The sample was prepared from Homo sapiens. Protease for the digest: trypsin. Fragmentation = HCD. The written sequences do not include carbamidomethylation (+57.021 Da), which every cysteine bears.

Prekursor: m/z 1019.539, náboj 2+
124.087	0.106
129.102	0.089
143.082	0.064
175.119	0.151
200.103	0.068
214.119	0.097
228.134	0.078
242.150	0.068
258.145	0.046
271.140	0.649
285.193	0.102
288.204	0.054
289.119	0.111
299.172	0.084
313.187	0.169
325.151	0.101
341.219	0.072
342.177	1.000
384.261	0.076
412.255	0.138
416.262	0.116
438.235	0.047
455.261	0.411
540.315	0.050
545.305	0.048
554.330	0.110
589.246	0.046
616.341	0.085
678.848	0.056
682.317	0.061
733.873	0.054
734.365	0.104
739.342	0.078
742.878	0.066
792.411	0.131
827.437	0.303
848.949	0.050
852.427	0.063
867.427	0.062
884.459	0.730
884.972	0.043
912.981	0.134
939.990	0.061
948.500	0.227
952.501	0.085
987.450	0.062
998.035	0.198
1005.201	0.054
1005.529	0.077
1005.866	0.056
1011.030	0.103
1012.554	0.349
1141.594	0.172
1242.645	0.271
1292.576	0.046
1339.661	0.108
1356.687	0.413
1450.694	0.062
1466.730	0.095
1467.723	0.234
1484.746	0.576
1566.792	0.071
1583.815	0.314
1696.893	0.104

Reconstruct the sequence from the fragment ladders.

Precursor: m/z 1019.539; charge: 2+; neutral mass: 2037.063 Da.

For the y series, read from the C-terminus and start from water plus a proton (19.018):
y1 175.119: +156.101 = R
y2 288.204: +113.085 = L/I
y3 416.262: +128.058 = Q
y4 545.305: +129.043 = E
y5 616.341: +71.036 = A
y7 827.437: +211.096 = a gap, perhaps N + P
y8 884.459: +57.022 = G
y9 1012.554: +128.095 = K
y10 1141.594: +129.040 = E
y11 1242.645: +101.051 = T
y12 1356.687: +114.042 = N
y13 1484.746: +128.059 = Q
y14 1583.815: +99.069 = V
y15 1696.893: +113.078 = L/I
Mass difference, last y ion to MH+: 341.18 = residues not identified by this step

With a proton (1.007) as the starting point, the b ladder from the N-terminus reads:
b ion 143.082: +142.075 = a mass that would fit A + A
b ion 214.119: +71.037 = A
b ion 271.140: +57.021 = G
b ion 342.177: +71.037 = A
b ion 455.261: +113.084 = L/I
b ion 554.330: +99.069 = V

These singly charged ions give only part of the sequence: [142.075 Da]AGALVQNTEKG[211.096 Da]AEQLR. Leu and Ile weigh the same, so both are written L.

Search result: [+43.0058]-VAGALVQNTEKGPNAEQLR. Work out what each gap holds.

- [+43.0058]-V: calculated 142.074, observed 142.075
- PN: calculated 211.096, observed 211.096
Its calculated mass is 2037.060 Da, and the precursor gives 2037.063.

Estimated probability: 99%
Identified fragments:
- 143.082: b1
- 175.119: y1
- 200.103: int. AGA
- 214.119: b2
- 228.134: int. VQ
- 242.150: int. QL
- 258.145: int. EK
- 271.140: b3
- 288.204: y2
- 313.187: int. AGAL
- 341.219: int. LVQ
- 342.177: b4
- 412.255: int. ALVQ
- 416.262: y3
- 455.261: b5
- 545.305: y4
- 554.330: b6
- 616.341: y5
- 678.848: y12++
- 733.873: y13-H2O++
- 734.365: y13-NH3++
- 742.878: y13++
- 792.411: y14++
- 827.437: y7
- 848.949: y15++
- 867.427: y8-NH3
- 884.459: y8
- 912.981: y17++
- 939.990: y18-NH3++
- 948.500: y18++
- 1011.030: p-NH3++
- 1012.554: y9
- 1141.594: y10
- 1242.645: y11
- 1339.661: y12-NH3
- 1356.687: y12
- 1466.730: y13-H2O
- 1467.723: y13-NH3
- 1484.746: y13
- 1566.792: y14-NH3
- 1583.815: y14
- 1696.893: y15